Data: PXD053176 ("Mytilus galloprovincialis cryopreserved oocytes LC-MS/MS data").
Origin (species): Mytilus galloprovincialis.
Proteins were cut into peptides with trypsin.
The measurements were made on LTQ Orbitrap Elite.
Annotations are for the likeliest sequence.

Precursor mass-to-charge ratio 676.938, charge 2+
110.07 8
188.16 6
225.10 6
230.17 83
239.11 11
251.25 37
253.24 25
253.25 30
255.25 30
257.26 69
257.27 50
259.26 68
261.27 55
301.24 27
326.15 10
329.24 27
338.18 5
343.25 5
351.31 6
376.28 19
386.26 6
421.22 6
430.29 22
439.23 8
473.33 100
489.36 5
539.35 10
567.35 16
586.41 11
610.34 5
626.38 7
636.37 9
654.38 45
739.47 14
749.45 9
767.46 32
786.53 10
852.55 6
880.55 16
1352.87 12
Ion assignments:
- 110.07: immonium H
- 230.17: whole tag
- 301.24: a(1)
- 326.15: internal THS
- 329.24: b(1)
- 338.18: internal HSL
- 376.28: y(1)
- 430.29: b(2)
- 439.23: internal THSL
- 473.33: y(2)
- 539.35: a(3)
- 567.35: b(3)
- 586.41: y(3)
- 626.38: a(4)
- 636.37: b(4)-18
- 654.38: b(4)
- 739.47: a(5)
- 749.45: b(5)-18
- 767.46: b(5)
- 786.53: y(5)
- 852.55: a(6)
- 880.55: b(6)
- 1352.87: precursor
Assignment: [TMT6plex]-VTHSLIPK[TMT6plex], probable, 90%
Molecular formula: C57[13C]8H111N13[15N]2O15
Monoisotopic mass: 1351.8593 Da
Matched intensity: 55%
Backbone bonds with an ion: 7 of 7
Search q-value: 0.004
Observed mass: 1351.861 Da
Stretches of unproven order: none